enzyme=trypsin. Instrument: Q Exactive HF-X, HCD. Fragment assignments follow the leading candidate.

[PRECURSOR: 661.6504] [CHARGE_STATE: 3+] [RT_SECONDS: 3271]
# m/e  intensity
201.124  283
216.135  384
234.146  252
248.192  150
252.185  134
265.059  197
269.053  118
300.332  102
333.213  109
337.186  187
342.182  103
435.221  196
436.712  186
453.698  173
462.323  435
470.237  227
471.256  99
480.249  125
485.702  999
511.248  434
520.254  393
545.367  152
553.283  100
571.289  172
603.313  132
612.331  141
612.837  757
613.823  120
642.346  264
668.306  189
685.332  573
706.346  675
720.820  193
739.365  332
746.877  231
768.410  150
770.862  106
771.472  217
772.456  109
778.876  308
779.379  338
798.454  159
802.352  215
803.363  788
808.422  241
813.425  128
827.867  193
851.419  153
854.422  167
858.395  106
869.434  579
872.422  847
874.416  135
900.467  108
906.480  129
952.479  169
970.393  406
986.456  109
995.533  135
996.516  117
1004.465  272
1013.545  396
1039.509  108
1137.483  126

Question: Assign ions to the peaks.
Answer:
234.146: y2+
333.213: y3+
480.249: y4+
706.346: y6+
970.393: y8+
485.702: y8++
827.867: y14++
201.124: b2+
798.454: b7+
1013.545: b9+
216.135: y2-H2O+
642.346: y6-CH4SO+
872.422: y8-H3PO4+
436.712: y8-H3PO4++
986.456: y9-H3PO4+
778.876: y14-H3PO4++
995.533: b9-H2O+
996.516: b9-NH3+
342.182: int PPF
470.237: int PPFQ
571.289: int PPFQT
685.332: int PPFQTN
779.379: y14-H3PO4++ isotope

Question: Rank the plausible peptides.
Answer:
  LSKPPFQTNPS[+79.9663]PEM[+15.9949]VSK (0.99)

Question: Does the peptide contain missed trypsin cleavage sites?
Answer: The peptide contains none.

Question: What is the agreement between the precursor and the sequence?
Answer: The error is +3.7 ppm relative to the theoretical m/z of 661.6480.